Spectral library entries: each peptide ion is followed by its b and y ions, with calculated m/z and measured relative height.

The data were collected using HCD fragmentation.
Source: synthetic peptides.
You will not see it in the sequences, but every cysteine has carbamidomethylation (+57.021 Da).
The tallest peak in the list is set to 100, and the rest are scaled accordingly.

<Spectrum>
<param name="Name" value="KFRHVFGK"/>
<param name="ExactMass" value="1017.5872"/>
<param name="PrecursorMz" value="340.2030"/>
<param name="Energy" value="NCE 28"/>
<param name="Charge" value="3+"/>
<Mz>147.11 204.13 225.64 285.17 294.17 334.70 351.20 372.22 408.24 432.27 436.75 445.75 450.27 569.33 587.33 668.40</Mz>
<abundance>21.75 49.46 2.17 10.01 4.93 7.90 42.87 10.25 4.96 2.88 10.74 100.00 9.12 6.95 4.65 3.54</abundance>
<label>"y_1" "y_2" "y_4 2+" "b_4 2+" "y_5 2+" "b_5 2+" "y_3" "y_6 2+" "b_6 2+" "b_3" "b_7 2+" "y_7 2+" "y_4" "b_4" "y_5" "b_5"</label>
</Spectrum>

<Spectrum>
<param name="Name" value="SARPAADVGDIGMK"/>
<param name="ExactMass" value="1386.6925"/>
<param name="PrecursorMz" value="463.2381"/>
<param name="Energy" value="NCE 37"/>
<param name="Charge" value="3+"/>
<Mz>147.11 158.09 159.08 277.66 278.15 315.18 335.17 335.17 448.26 483.27 554.30 563.29 620.31 621.30 669.33 719.38 834.40 940.45</Mz>
<abundance>23.62 6.49 7.77 2.81 12.01 21.94 29.42 29.42 34.16 18.71 12.67 5.90 35.84 10.30 100.00 5.34 2.78 2.85</abundance>
<label>"y_1" "b_3 2+" "b_2" "b_6 2+" "y_2" "b_3" "b_7 2+" "y_3" "y_4" "b_5" "b_6" "y_5" "y_6" "b_13 2+" "b_7" "y_7" "y_8" "b_10"</label>
</Spectrum>

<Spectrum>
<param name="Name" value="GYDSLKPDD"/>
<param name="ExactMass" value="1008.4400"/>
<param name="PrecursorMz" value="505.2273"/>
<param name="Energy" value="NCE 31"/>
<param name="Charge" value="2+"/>
<Mz>134.04 221.09 249.07 336.12 337.67 346.12 423.15 438.71 474.22 476.72 536.24 587.30 674.34 761.38 789.36 876.41</Mz>
<abundance>10.27 81.88 5.73 28.10 0.65 98.05 7.90 0.86 56.59 1.14 2.85 19.04 47.73 1.52 100.00 3.58</abundance>
<label>"y_1" "b_2" "y_2" "b_3" "y_6 2+" "y_3" "b_4" "b_8 2+" "y_4" "y_8 2+" "b_5" "y_5" "y_6" "b_7" "y_7" "b_8"</label>
</Spectrum>

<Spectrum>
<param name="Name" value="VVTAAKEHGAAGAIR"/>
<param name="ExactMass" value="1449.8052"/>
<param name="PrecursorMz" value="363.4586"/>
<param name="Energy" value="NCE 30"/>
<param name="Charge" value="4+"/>
<Mz>144.61 175.12 180.12 199.14 208.63 244.15 279.49 288.20 298.50 300.19 359.24 360.87 376.71 384.55 416.26 418.23 418.73 441.23 447.25 451.25 482.76 487.30 505.28 540.80 558.34 576.32 582.31 615.36 626.84 752.42 881.46 1009.55 1080.59</Mz>
<abundance>0.27 40.01 3.25 18.63 0.45 1.98 3.33 29.52 1.53 2.40 16.02 4.75 51.46 13.68 68.51 17.75 0.58 13.65 2.37 1.71 0.67 69.34 41.87 82.13 29.22 75.59 0.57 100.00 63.53 59.57 32.81 3.02 1.38</abundance>
<label>"y_2 2+" "y_1" "y_3 2+" "b_2" "y_4 2+" "y_5 2+" "b_8 3+" "y_2" "b_9 3+" "b_3" "y_3" "y_11 3+" "y_8 2+" "y_12 3+" "y_4" "y_13 3+" "b_8 2+" "y_9 2+" "b_9 2+" "y_14 3+" "b_10 2+" "y_5" "y_10 2+" "y_11 2+" "y_6" "y_12 2+" "b_13 2+" "y_7" "y_13 2+" "y_8" "y_9" "y_10" "y_11"</label>
</Spectrum>

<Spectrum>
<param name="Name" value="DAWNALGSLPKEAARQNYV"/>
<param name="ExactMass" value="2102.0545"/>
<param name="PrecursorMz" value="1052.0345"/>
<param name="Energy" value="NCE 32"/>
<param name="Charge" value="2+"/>
<Mz>187.07 281.15 373.15 487.19 558.23 588.31 644.85 671.31 679.35 688.37 716.88 728.34 750.39 773.42 790.91 808.94 815.37 821.43 854.94 865.96 911.96 928.45 950.47 959.00 993.50 994.52 1078.56 1175.62 1282.64 1288.70 1375.73 1432.75 1545.84 1616.88</Mz>
<abundance>3.33 1.93 23.41 24.50 75.73 10.86 2.35 12.60 9.64 2.50 10.18 6.33 11.05 15.31 1.29 11.76 6.40 21.42 2.51 16.30 6.20 1.97 16.06 12.71 4.67 9.46 4.97 100.00 1.84 13.21 11.02 33.89 7.60 1.85</abundance>
<label>"b_2" "y_2" "b_3" "b_4" "b_5" "y_10 2+" "y_11 2+" "b_6" "y_5" "y_12 2+" "y_13 2+" "b_7" "y_6" "y_14 2+" "b_15 2+" "y_15 2+" "b_8" "y_7" "b_16 2+" "y_16 2+" "b_17 2+" "b_9" "y_8" "y_17 2+" "b_18 2+" "y_18 2+" "y_9" "y_10" "b_12" "y_11" "y_12" "y_13" "y_14" "y_15"</label>
</Spectrum>

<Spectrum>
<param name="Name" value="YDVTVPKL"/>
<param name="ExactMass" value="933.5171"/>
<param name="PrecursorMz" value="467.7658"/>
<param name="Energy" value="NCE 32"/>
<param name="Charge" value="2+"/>
<Mz>132.10 260.20 279.10 357.25 378.17 456.32 479.21 557.37 656.43 771.46</Mz>
<abundance>5.44 12.27 38.99 100.00 2.41 11.94 2.59 11.91 13.84 12.34</abundance>
<label>"y_1" "y_2" "b_2" "y_3" "b_3" "y_4" "b_4" "y_5" "y_6" "y_7"</label>
</Spectrum>

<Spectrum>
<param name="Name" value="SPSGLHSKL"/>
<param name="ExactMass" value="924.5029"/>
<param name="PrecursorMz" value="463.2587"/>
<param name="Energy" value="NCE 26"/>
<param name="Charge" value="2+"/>
<Mz>132.10 185.09 260.20 272.12 329.15 347.23 371.22 397.71 419.74 442.23 484.29 579.29 597.37 654.39 666.32 741.43 794.42 838.48</Mz>
<abundance>5.03 39.38 8.87 6.45 3.28 18.36 27.27 39.01 100.00 5.81 18.43 11.69 2.67 26.71 7.01 84.67 7.03 5.84</abundance>
<label>"y_1" "b_2" "y_2" "b_3" "b_4" "y_3" "y_7 2+" "b_8 2+" "y_8 2+" "b_5" "y_4" "b_6" "y_5" "y_6" "b_7" "y_7" "b_8" "y_8"</label>
</Spectrum>

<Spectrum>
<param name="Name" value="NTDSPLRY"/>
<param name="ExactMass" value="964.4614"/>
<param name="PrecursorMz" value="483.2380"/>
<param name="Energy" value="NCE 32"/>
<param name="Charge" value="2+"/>
<Mz>182.08 216.10 274.66 318.18 331.12 338.18 392.70 418.16 451.27 548.32 635.35 750.38 784.39 851.43</Mz>
<abundance>6.94 26.98 13.28 2.20 2.58 9.20 1.24 0.84 10.12 68.99 100.00 84.52 1.08 10.85</abundance>
<label>"y_1" "b_2" "y_4 2+" "y_5 2+" "b_3" "y_2" "b_7 2+" "b_4" "y_3" "y_4" "y_5" "y_6" "b_7" "y_7"</label>
</Spectrum>

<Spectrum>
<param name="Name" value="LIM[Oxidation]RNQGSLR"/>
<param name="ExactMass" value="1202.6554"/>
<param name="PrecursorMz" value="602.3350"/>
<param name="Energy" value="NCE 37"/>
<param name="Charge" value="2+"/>
<Mz>175.12 227.18 288.20 375.24 415.22 415.73 432.26 560.32 674.36 916.47 1029.55</Mz>
<abundance>100.00 28.76 7.40 3.99 6.59 16.71 17.70 14.67 45.00 4.53 4.06</abundance>
<label>"y_1" "b_2" "y_2" "y_3" "b_7 2+" "y_7 2+" "y_4" "y_5" "y_6" "b_8" "b_9"</label>
</Spectrum>

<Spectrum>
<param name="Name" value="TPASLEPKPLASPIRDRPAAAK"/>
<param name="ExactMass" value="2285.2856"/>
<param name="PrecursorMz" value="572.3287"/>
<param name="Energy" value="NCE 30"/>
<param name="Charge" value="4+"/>
<Mz>147.11 199.11 218.15 270.14 357.18 412.73 457.28 470.26 488.29 530.99 547.83 553.32 563.34 591.34 599.30 606.35 613.38 626.86 644.05 673.06 683.40 696.74 728.40 729.09 731.93 824.45 844.50 909.02 1009.08</Mz>
<abundance>4.93 15.23 0.80 6.54 4.05 1.05 0.86 5.73 38.65 1.42 30.93 0.86 21.84 1.11 15.61 1.65 1.52 9.19 6.20 31.62 6.79 73.24 1.75 33.86 100.00 2.11 16.94 2.25 0.96</abundance>
<label>"y_1" "b_2" "y_2" "b_3" "b_4" "b_8 2+" "y_5" "b_5" "y_14 3+" "y_15 3+" "y_10 2+" "b_11 2+" "y_16 3+" "y_11 2+" "b_6" "y_17 3+" "y_6" "y_12 2+" "y_18 3+" "y_19 3+" "y_13 2+" "y_20 3+" "y_7" "y_21 3+" "y_14 2+" "b_8" "y_16 2+" "y_17 2+" "y_19 2+"</label>
</Spectrum>

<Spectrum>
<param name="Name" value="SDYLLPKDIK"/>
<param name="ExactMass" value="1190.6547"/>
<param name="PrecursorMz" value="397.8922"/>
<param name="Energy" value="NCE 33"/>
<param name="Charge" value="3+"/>
<Mz>147.11 203.07 260.20 300.69 357.23 366.13 375.22 413.77 495.31 503.32 552.82 600.37 713.46 826.54</Mz>
<abundance>42.92 19.02 46.88 11.21 8.04 9.35 10.91 5.19 4.26 7.24 4.55 100.00 27.47 9.18</abundance>
<label>"y_1" "b_2" "y_2" "y_5 2+" "y_6 2+" "b_3" "y_3" "y_7 2+" "y_8 2+" "y_4" "y_9 2+" "y_5" "y_6" "y_7"</label>
</Spectrum>

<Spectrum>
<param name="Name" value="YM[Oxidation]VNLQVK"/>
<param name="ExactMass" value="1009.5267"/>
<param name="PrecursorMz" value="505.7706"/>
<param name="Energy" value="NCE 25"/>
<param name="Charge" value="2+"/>
<Mz>147.11 246.18 311.11 350.72 374.24 410.17 424.24 487.32 524.22 601.37 637.30 700.44 765.36 847.47 864.43</Mz>
<abundance>15.71 12.21 71.73 0.55 7.27 10.44 18.05 9.45 3.47 32.64 3.55 100.00 2.81 15.62 2.31</abundance>
<label>"y_1" "y_2" "b_2" "y_6 2+" "y_3" "b_3" "y_7 2+" "y_4" "b_4" "y_5" "b_5" "y_6" "b_6" "y_7" "b_7"</label>
</Spectrum>